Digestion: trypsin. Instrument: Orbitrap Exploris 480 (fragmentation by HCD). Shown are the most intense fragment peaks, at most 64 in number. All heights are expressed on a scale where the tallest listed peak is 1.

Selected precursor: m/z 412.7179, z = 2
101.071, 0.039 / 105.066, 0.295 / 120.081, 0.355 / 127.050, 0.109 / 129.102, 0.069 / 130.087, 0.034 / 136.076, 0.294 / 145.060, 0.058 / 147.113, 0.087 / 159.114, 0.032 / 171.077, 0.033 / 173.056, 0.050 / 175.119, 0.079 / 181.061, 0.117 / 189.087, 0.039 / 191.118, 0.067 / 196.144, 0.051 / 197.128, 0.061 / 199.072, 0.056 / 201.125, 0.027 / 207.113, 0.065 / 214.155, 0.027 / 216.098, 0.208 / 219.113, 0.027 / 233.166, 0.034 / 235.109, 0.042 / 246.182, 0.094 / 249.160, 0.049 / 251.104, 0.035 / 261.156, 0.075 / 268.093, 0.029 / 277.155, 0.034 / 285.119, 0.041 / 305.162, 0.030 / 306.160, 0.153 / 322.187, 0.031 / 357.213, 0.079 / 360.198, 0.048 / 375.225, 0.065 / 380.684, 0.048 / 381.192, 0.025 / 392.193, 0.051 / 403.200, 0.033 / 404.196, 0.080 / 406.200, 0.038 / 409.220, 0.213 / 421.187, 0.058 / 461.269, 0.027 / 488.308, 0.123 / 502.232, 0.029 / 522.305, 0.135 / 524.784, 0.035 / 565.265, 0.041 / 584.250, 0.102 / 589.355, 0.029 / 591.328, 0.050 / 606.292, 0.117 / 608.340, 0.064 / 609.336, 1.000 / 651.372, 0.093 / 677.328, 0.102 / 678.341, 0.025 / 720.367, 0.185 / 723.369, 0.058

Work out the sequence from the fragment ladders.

For the precursor at m/z 412.7179 in charge state 2+, the neutral mass is 823.421 Da.

y series, C-terminal residue first, counted from water plus a proton (19.018):
y1 175.119: +156.101 = R
y2 322.187: +147.068 = F
y3 409.220: +87.033 = S
y4 522.305: +113.085 = L/I
y5 609.336: +87.031 = S
Gap between the last y ion and the whole peptide (MH+): 215.09 = a gap that may be N + T, or Q + S (this step gives no order)

Partial sequence: {215.09}SLSFR. Leu and Ile weigh the same, so both are written L.

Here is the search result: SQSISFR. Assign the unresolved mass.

SQ weighs 215.091, for the gap of 215.09.
Whole peptide: calculated 823.419 Da, measured 823.421.

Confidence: secure
Peak annotations: [(101.071, "Imm-Q"), (120.081, "Imm-F"), (175.119, "y1"), (199.072, "b2-17"), (201.125, "internal SI"), (207.113, "internal SF-28"), (216.098, "b2"), (235.109, "internal SF"), (285.119, "b3-18"), (305.162, "y2-17"), (322.187, "y2"), (360.198, "y6-18(2+)"), (392.193, "y3-17"), (409.220, "y3"), (522.305, "y4"), (591.328, "y5-18"), (609.336, "y5"), (720.367, "y6-17")]